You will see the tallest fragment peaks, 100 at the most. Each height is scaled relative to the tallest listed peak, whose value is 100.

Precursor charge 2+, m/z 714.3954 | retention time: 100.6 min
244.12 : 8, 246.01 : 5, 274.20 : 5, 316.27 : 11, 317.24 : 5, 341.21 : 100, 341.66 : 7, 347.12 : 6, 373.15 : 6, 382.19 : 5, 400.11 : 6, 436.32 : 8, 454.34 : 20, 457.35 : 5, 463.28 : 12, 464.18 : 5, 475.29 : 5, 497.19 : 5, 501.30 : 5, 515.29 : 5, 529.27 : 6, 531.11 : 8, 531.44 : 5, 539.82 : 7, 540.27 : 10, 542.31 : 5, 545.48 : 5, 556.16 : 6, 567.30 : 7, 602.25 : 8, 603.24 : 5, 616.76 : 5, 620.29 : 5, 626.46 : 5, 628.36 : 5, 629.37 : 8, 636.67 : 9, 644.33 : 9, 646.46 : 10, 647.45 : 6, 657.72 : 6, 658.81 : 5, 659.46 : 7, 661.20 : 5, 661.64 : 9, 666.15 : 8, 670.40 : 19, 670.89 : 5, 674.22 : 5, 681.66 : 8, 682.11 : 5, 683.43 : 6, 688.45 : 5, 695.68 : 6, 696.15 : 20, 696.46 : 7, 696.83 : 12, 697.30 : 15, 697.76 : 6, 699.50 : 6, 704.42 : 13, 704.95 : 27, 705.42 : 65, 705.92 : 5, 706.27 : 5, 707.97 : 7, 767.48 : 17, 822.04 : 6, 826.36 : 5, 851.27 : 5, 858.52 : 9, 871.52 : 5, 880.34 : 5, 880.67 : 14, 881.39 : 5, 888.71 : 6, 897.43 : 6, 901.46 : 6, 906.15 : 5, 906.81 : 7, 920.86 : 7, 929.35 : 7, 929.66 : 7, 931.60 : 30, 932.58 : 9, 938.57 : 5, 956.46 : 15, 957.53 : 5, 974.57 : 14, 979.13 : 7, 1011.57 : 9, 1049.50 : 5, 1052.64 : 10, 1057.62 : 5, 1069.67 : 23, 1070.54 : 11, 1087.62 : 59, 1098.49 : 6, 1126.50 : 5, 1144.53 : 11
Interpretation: GNGTSMISLILPPK
Confidence: 0.99
Modifications: none | Chemical formula: C63H110N16O19S | Error: -6.4 ppm | Intensity explained: 37% | Bond coverage: 6 of 13 | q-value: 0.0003 | From protein: eRF1/Pelota-like N-terminal domain-containing protein (AB1Y20_017421, A0AB34JM44) | Residues: 31-44
Fragment assignments: 244.12 is y2, 341.21 is y3, 400.11 is b5-NH3, 436.32 is y4-H2O, 454.34 is y4, 644.33 is b7-NH3, 705.42 is prec-H2O++, 767.48 is y7, 880.67 is y8, 956.46 is b10-H2O, 974.57 is b10, 1011.57 is y9, 1069.67 is b11-H2O, 1087.62 is b11

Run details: The sample was sourced from Prymnesium parvum. Digested with trypsin. Fragment spectra were generated by CID and measured on Orbitrap Fusion. Fragment masses are of low resolution, good to about 0.5 m/z.